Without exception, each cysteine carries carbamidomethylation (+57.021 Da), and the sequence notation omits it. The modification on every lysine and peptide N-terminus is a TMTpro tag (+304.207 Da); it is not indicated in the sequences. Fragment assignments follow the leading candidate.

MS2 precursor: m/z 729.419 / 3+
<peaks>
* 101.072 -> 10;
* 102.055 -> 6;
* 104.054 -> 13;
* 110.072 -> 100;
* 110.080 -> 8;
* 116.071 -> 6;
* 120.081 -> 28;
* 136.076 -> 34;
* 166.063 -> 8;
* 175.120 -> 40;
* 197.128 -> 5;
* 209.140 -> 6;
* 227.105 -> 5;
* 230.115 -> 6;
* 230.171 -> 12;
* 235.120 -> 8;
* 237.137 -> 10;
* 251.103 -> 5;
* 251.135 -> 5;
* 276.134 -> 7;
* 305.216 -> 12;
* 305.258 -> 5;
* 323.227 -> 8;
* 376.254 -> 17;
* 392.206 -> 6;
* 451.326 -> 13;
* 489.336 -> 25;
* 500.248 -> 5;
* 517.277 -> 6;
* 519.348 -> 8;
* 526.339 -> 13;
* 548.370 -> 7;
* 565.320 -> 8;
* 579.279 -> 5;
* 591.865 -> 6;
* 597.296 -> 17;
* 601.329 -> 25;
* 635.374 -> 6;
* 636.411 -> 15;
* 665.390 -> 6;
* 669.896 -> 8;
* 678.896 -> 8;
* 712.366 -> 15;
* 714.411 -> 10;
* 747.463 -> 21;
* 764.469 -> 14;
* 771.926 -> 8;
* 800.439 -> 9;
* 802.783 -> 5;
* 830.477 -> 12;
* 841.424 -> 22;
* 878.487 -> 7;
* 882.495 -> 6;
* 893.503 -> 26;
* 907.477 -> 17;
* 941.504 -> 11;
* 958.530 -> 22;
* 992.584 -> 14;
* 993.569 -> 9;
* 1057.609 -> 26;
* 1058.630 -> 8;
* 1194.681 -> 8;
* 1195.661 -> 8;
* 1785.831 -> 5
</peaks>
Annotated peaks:
ion	m/z
y1	175.120
y4	517.277
y7	830.477
y8	958.530
y9	1057.609
y10	1194.681
b1	376.254
b2	489.336
b3	636.411
b4	764.469
b5	893.503
b6	992.584
b7(2+)	565.320
b9(2+)	678.896
y4-NH3	500.248
y8-NH3	941.504
b9-H2O(2+)	669.896
int(VH-CO)	209.140
int(VH)	237.137
int(FQ)	276.134
Q immonium	101.072
E immonium	102.055
H immonium	110.072
F immonium	120.081
cleaved tag	305.216
Possible peptides:
#1 AIFQEVHVQSLLQVDR, confident
Backbone bonds with an ion: 11 of 15; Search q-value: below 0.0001; Source protein: MMS19 nucleotide excision repair protein homolog (Mms19, Q9D071); Position in protein: 134-149; Measured neutral mass: 2185.235 Da

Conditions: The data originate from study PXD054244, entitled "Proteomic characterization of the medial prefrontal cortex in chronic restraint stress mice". The sample analysed here came from Mus musculus. Experimental condition: material: medial prefrontal cortex. Digested with trypsin. The peptides were measured on Orbitrap Fusion Lumos.